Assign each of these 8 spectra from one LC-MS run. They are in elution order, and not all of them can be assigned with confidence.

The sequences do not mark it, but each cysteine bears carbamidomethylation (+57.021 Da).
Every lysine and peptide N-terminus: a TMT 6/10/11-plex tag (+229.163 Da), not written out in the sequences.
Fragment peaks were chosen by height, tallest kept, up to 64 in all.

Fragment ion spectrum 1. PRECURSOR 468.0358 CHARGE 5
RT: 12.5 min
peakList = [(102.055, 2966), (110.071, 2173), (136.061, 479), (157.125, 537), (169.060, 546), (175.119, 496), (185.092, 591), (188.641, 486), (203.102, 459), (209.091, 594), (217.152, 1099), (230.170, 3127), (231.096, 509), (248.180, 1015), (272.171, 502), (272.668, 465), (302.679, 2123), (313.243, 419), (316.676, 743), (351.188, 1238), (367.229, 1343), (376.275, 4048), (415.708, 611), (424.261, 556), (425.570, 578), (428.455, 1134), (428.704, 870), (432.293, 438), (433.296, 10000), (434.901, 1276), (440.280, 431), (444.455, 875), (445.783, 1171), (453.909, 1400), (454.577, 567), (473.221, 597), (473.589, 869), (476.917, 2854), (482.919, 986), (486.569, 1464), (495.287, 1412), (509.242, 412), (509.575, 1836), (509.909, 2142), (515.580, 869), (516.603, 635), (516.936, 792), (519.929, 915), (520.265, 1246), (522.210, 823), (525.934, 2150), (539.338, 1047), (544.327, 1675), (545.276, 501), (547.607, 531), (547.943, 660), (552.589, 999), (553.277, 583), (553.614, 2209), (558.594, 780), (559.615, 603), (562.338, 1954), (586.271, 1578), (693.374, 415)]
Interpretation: HQHS(ph)EDKGSETEGK (99%)
Intensity explained: 49%
Backbone bonds with an ion: 10 of 13
Taxon: Danio rerio
Peak identities: E immonium (102.055); H immonium (110.071); y1^2 (188.641); internal ET-28 (203.102); y2^2 (217.152); intact tag (230.170); internal ET (231.096); y3-18^2 (272.668); b3^2 (316.676); b4-98^2 (351.188); b1 (367.229); y1 (376.275); b5-98^2 (415.708); y2 (433.296); b6-98^2 (473.221); b8^3 (486.569); b2 (495.287); b9^3 (515.580); b6^2 (522.210); y3-18 (544.327); b10^3 (558.594); y3 (562.338)

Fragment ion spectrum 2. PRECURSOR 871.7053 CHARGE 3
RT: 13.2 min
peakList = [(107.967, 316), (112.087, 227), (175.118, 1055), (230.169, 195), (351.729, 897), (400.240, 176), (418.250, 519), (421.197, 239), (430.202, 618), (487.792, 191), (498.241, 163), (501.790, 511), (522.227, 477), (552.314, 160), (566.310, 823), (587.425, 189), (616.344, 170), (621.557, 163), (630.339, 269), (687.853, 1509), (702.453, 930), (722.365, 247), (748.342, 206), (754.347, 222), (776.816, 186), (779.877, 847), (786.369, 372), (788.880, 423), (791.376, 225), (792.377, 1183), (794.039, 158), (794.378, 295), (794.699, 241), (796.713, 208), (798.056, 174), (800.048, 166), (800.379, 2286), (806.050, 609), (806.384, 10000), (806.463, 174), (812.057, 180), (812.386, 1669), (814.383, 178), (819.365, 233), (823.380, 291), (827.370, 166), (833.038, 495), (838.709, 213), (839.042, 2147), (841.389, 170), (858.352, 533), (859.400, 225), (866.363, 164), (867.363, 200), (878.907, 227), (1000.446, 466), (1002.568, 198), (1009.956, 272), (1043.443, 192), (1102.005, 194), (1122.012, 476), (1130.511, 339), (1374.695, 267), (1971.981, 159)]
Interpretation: KDYHEQDS(ph)DS(ph)EQDSRR (75%); alternatively KDYHEQDS(ph)DSEQDS(ph)RR (20%)
Taxon: Danio rerio
Peak identities for the first candidate: R-17 immonium (112.087); y1 (175.118); intact tag (230.169); b2^2 (351.729); y3-18 (400.240); y3 (418.250); y7-98^2 (430.202); b4^2 (501.790); b5^2 (566.310); b1 (587.425); b6^2 (630.339); b7^2 (687.853); b2 (702.453); b8-98^2 (722.365); b9-98^2 (779.877); p-98^3 (839.042); y7-98 (859.400); b4 (1002.568); b7 (1374.695)

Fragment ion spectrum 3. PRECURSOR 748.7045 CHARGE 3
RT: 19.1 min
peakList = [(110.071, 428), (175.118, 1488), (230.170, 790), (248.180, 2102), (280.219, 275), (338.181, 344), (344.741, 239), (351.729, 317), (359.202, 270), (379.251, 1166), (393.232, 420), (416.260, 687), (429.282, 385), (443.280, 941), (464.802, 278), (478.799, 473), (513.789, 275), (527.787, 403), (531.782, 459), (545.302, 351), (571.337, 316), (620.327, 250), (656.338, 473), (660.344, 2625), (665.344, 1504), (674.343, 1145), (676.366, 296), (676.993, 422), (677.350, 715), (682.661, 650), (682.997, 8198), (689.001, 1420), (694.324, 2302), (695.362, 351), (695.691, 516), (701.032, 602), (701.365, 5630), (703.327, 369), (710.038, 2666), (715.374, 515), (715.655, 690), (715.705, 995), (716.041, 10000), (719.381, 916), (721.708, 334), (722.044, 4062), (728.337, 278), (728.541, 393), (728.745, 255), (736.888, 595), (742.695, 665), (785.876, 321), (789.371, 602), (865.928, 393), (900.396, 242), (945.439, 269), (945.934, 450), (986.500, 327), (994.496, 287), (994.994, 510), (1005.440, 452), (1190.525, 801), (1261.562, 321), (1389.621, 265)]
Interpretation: KTS(ph)QAGQSEDEELQR (95%)
Intensity explained: 35%
Backbone bonds with an ion: 10 of 14
Taxon: Danio rerio
Peak identities: y1 (175.118); intact tag (230.170); b2^2 (344.741); b3-98^2 (379.251); y3 (416.260); b4-98^2 (443.280); b5-98^2 (478.799); b5^2 (527.787); y4 (545.302); b7-98^2 (571.337); b7^2 (620.327); y5-18 (656.338); y5 (674.343); p-98^3 (716.041); b10-98^2 (736.888); p-18^3 (742.695); b10^2 (785.876); y6 (789.371); b12-98^2 (865.928); y7-18 (900.396); b14-98^2 (986.500); y8 (1005.440); y10 (1190.525); y11 (1261.562); y12 (1389.621)

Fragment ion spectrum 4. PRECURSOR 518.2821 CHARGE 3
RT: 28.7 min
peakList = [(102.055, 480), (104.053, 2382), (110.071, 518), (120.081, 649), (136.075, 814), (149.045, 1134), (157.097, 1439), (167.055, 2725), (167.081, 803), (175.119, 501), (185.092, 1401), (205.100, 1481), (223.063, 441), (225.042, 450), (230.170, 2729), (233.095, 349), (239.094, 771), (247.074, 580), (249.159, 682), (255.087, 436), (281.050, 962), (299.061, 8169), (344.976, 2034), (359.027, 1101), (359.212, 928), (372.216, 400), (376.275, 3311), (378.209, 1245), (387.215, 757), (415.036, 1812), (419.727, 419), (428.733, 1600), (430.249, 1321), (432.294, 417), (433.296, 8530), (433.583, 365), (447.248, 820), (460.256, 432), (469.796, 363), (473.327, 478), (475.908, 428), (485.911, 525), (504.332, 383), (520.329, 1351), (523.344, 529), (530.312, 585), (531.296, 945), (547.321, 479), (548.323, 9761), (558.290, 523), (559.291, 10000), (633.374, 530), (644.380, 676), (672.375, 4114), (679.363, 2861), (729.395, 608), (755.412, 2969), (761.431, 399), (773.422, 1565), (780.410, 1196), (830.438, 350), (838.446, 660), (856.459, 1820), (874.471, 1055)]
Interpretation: EAEITTMDGK (99%)
Intensity explained: 59%
Backbone bonds with an ion: 9 of 9
Taxon: Danio rerio
Peak identities: E immonium (102.055); M immonium (104.053); internal TM-28 (205.100); intact tag (230.170); internal TM (233.095); internal MD (247.074); b1 (359.212); y1 (376.275); b2 (430.249); y2 (433.296); y3-18 (530.312); a3 (531.296); y3 (548.323); b3 (559.291); a4 (644.380); b4 (672.375); y4 (679.363); b5-18 (755.412); b5 (773.422); y5 (780.410); b6-18 (856.459); b6 (874.471)

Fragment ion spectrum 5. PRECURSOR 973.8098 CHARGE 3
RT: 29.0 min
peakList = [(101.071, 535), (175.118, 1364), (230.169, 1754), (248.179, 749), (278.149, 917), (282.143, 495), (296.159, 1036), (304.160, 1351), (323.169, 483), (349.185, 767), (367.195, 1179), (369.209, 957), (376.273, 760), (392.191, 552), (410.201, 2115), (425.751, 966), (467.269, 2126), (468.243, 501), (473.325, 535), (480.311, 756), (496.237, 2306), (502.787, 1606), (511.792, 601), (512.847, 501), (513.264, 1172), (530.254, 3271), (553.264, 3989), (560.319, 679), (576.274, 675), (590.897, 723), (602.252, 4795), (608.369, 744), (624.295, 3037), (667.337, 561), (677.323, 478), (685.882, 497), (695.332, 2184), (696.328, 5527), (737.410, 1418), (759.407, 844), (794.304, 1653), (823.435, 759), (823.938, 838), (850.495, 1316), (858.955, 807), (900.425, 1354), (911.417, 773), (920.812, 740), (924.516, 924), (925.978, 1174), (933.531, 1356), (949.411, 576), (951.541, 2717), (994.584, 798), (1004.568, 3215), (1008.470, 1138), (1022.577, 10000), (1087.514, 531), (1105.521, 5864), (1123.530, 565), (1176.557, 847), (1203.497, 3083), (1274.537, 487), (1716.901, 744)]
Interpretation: LHQELTAPPTAEQAPPSQPS(ph)PEER (99%)
Intensity explained: 85%
Backbone bonds with an ion: 14 of 23
Taxon: Danio rerio
Peak identities: Q immonium (101.071); y1 (175.118); intact tag (230.169); internal PPT-18 (278.149); internal PPS (282.143); internal PPT (296.159); y2 (304.160); internal TAPP (367.195); b4^2 (369.209); internal PPSQ (410.201); b5^2 (425.751); b6-18^2 (467.269); b2 (480.311); internal PPTAE (496.237); b7-18^2 (502.787); b7^2 (511.792); y4 (530.254); y10-98^2 (553.264); b8^2 (560.319); y10^2 (602.252); b3 (608.369); internal PPTAEQ (624.295); b11-18^2 (685.882); y6-98 (696.328); b4 (737.410); b12^2 (759.407); y6 (794.304); b13^2 (823.435); b13^2 M+1 (823.938); b5 (850.495); b14^2 (858.955); y17-98^2 (900.425); y8-98 (911.417); b6-18 (933.531); y17^2 (949.411); b6 (951.541); a7 (994.584); b7-18 (1004.568); y9-98 (1008.470); b7 (1022.577); y10-98 (1105.521); y11-98 (1176.557); y10 (1203.497); y11 (1274.537); b14 (1716.901)

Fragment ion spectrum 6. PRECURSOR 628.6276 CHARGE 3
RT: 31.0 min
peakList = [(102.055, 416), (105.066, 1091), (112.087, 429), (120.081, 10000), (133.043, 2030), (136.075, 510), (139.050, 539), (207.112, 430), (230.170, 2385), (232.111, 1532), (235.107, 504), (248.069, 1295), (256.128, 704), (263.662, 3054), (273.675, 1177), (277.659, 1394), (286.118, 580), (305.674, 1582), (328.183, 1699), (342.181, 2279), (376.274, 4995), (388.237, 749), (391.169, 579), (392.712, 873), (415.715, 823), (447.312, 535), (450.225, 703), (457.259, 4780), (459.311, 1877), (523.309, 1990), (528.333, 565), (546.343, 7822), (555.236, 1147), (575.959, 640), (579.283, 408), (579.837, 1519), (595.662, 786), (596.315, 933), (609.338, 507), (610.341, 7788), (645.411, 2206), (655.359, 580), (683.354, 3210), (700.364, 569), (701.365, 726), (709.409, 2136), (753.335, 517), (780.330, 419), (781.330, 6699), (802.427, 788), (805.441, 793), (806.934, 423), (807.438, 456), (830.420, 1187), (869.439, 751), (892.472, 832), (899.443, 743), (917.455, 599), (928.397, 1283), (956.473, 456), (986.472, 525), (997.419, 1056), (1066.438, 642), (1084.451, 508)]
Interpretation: ATS(ph)PDFSCVSM(ox)K (90%); alternatively AT(ph)SPDFSCVSM(ox)K (5%)
Intensity explained: 64%
Backbone bonds with an ion: 7 of 11
Taxon: Danio rerio
Peak identities for the first candidate: F immonium (120.081); C(cam) immonium (133.043); internal FS-28 (207.112); intact tag (230.170); internal FS (235.107); internal SC (248.069); y3-64^2 (273.675); y3^2 (305.674); y1 (376.274); y2-64 (459.311); y2 (523.309); y3-64 (546.343); y3 (610.341); y4-64 (645.411); b5-98 (683.354); y4 (709.409); a5 (753.335); b5 (781.330); y5-64 (805.441); b6-98 (830.420); y5 (869.439); y6-64 (892.472); b7-98 (917.455); b6 (928.397); y6 (956.473); b7-18 (997.419)

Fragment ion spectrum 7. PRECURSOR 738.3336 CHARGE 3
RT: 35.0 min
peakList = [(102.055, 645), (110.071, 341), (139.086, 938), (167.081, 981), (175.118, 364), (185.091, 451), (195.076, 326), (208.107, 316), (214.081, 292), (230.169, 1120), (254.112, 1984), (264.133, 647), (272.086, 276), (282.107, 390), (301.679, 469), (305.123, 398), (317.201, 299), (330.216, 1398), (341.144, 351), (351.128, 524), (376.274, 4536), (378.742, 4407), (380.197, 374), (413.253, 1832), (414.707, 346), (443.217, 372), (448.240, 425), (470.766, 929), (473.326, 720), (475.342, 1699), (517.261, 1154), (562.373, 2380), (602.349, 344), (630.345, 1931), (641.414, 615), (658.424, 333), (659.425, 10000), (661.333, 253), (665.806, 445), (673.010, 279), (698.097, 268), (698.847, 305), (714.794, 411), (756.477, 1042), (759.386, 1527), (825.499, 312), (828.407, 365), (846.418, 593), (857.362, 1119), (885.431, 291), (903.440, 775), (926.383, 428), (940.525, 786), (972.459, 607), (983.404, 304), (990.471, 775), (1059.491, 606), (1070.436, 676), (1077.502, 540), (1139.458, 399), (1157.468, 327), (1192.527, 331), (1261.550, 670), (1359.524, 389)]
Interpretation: SMS(ph)IESGSSDS(ph)PPSVK (99%)
Intensity explained: 75%
Backbone bonds with an ion: 8 of 15
Taxon: Danio rerio
Peak identities: E immonium (102.055); internal PS-18 (167.081); internal PS (185.091); intact tag (230.169); b1 (317.201); y4^2 (330.216); y1 (376.274); y5^2 (378.742); y6-98^2 (413.253); b2 (448.240); y7-98^2 (470.766); y2 (475.342); b3-98 (517.261); y3 (562.373); b4-98 (630.345); y4-18 (641.414); y4 (659.425); y5 (756.477); b5-98 (759.386); y6-98 (825.499); b6-98 (846.418); b5 (857.362); b7-98 (903.440); b6-18 (926.383); y7-98 (940.525); b7-18 (983.404); b8-98 (990.471); b8-18 (1070.436); b9-98 (1077.502); b9-18 (1157.468); b10-98 (1192.527); b11-98 (1359.524)

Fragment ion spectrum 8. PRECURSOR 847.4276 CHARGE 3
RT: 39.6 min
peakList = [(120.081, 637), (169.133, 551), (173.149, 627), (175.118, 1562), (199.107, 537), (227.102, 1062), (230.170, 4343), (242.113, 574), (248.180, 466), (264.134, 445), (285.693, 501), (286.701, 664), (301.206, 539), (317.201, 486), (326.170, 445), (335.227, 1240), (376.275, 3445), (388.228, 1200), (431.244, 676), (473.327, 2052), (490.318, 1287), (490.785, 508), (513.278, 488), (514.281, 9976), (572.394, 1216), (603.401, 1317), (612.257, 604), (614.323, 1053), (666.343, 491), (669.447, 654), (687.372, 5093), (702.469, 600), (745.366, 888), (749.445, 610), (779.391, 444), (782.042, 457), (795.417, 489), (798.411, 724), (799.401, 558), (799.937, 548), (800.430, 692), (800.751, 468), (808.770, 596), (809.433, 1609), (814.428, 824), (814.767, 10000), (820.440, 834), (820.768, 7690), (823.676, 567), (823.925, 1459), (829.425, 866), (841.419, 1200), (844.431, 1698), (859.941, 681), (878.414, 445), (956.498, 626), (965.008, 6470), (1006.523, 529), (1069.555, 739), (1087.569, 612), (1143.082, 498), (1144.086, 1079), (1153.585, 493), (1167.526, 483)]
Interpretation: SNT(ph)PIMVDGKDVMPEVNR (99%)
Intensity explained: 56%
Backbone bonds with an ion: 10 of 17
Taxon: Danio rerio
Peak identities: y1 (175.118); internal PE-28 (199.107); internal PE (227.102); intact tag (230.170); b1 (317.201); internal PEV (326.170); y3 (388.228); b2 (431.244); b3-98 (514.281); b3 (612.257); y5 (614.323); y10^2 (687.372); y6 (745.366); b11-98^2 (799.937); p-98^3 (814.767); p-18^3 (841.419); y7 (844.431); y13^2 (859.941); y15-17^2 (956.498); y15^2 (965.008); y16-98^2 (1006.523); b8-98 (1069.555); b8 (1167.526)

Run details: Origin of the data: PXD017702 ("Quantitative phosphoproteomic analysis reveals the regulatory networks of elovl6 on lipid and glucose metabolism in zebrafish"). Sampled organism(s): Danio rerio. Sample conditions: material: liver; extract: IMAC phosphopeptide enrichment; tmt mix: wild type and elovl6 knockout livers. Protease: trypsin. Acquired on Q Exactive Plus with HCD.